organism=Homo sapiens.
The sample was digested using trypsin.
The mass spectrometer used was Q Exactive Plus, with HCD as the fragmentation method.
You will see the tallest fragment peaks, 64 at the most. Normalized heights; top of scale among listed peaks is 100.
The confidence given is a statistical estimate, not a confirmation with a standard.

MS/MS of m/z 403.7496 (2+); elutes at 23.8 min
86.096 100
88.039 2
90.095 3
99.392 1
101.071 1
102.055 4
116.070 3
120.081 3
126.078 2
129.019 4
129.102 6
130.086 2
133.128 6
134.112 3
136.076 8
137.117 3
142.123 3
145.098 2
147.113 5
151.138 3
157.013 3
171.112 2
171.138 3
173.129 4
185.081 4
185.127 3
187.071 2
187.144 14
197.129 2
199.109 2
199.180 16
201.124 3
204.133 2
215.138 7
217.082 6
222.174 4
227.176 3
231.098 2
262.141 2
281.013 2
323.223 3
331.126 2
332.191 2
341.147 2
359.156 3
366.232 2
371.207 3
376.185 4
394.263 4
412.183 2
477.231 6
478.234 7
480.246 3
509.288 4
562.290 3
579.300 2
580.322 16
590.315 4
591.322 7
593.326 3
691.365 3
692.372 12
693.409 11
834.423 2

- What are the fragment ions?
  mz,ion
86.096,immonium L/I
88.039,immonium D
133.128,y1-H2O
134.112,y1-NH3
151.138,y1
187.071,int AD
199.180,a2
222.174,y2
227.176,b2
323.223,y3
359.156,int ADAT
394.263,y4
509.288,y5
580.322,y6
693.409,y7

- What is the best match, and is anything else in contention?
  ILADATAK[+4.0251] (99%)

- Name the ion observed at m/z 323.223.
  m/z 323.223 is identified as y3, representing the last 3 residues (TAK), charge 1+.

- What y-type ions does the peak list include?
  y1, y2, y3, y4, y5, y6 and y7.

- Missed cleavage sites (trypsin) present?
  Missed cleavages: none.

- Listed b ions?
  b2.